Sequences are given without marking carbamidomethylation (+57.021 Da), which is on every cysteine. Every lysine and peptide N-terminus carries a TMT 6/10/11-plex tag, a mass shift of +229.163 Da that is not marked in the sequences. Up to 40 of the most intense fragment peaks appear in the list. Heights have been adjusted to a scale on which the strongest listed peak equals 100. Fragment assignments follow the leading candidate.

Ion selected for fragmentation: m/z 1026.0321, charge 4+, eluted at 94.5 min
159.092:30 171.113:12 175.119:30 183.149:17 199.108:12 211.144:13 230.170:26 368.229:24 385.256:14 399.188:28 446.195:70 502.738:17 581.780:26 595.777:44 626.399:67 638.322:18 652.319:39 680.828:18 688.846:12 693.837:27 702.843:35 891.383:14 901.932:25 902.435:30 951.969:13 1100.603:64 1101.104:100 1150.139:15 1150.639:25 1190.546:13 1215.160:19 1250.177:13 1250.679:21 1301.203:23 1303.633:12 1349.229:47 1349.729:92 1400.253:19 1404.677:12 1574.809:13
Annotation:
175.119,y(1)
385.256,y(3)
626.399,y(5)
1100.603,y(19)²⁺
1150.139,y(20)²⁺
1250.177,y(22)²⁺
1349.229,y(24)²⁺
891.383,b(5)
446.195,b(5)²⁺
502.738,b(6)²⁺
1190.546,b(7)
595.777,b(7)²⁺
1303.633,b(8)
652.319,b(8)²⁺
1404.677,b(9)
702.843,b(9)²⁺
901.932,b(13)²⁺
368.229,y(3)-NH3
693.837,b(9)-H2O²⁺
171.113,internal TP-CO
183.149,internal PL-CO
199.108,internal TP
211.144,internal PL
399.188,internal PTAE
159.092,imm(W)
230.170,intact tag
902.435,b(13)²⁺ iso1
1101.104,y(19)²⁺ iso1
1150.639,y(20)²⁺ iso1
1250.679,y(22)²⁺ iso1
1349.729,y(24)²⁺ iso1
Suggested sequence: CDRDDLWLTPTAEVPLTSLYRDEILSADQLPLR (90%)
Mods: only the fixed ones
Calculated monoisotopic mass: 4100.1091 Da
Backbone bonds with an ion: 11 of 32
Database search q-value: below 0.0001
Observed mass: 4100.099 Da
Order taken from the database: C1-D5, P10-T11, A12-E13, P15-D28, Q29-L30, P31-L32

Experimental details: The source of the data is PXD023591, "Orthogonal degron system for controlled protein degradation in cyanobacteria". Material from Synechococcus elongatus PCC 7942 = FACHB-805 was analysed. Recorded for this sample: strain: PCC 7942; method: TMT labelling, nanoLC-MS/MS Q Exactive HF-X, HCD DDA; mixed conditions: uninduced, 2 h induced, 4 h induced degron system (3 replicates each). Peptides were generated by digestion with trypsin.